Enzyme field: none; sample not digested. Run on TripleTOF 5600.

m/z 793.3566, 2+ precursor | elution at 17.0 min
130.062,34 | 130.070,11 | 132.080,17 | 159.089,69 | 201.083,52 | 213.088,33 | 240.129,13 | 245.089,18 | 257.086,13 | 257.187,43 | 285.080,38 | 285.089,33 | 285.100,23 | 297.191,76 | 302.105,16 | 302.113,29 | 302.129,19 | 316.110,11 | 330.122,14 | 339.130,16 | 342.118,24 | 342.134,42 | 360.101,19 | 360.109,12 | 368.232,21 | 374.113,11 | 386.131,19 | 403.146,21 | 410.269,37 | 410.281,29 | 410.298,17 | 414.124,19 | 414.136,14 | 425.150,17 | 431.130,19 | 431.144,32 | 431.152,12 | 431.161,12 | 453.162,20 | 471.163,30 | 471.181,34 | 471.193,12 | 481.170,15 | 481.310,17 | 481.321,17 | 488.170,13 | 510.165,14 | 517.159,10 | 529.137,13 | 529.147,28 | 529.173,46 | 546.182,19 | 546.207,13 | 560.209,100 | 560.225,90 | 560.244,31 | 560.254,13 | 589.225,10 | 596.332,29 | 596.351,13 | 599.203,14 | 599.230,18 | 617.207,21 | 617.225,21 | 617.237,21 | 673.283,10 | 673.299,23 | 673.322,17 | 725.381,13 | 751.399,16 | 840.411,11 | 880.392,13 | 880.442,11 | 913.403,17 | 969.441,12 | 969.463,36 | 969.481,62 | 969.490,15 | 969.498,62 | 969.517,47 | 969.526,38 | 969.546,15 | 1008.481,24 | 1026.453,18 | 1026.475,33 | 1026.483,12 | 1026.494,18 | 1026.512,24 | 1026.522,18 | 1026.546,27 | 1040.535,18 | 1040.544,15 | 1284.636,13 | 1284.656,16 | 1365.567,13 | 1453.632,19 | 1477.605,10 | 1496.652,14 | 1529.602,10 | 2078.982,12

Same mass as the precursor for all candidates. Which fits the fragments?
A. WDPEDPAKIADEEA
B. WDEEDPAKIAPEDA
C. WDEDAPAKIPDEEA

Best fit: C
Ion matches (b and y): 3 for A, 7 for B and 12 for C.

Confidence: 99%
Peaks accounted for: y5 (560.23) | int PAK (297.19) | imm(W) (159.09) | y2-H2O (201.08) | int PDE (342.13) | int DEDA (431.14) | b2 (302.11) | int PAKI (410.28) | b9-H2O (1008.48) | y6 (673.30) | int APAK (368.23) | b5 (617.23) | a3 (403.15) | b4 (546.18) | int DED (360.10) | b9 (1026.49) | y10 (1040.54) | b8 (913.40) | y9 (969.49) | b5-H2O (599.20) | y3-H2O (330.12) | b13 (1496.65) | y12 (1284.64) | b3 (431.15) | int DEE (374.11) | int EDA (316.11) | a5 (589.23)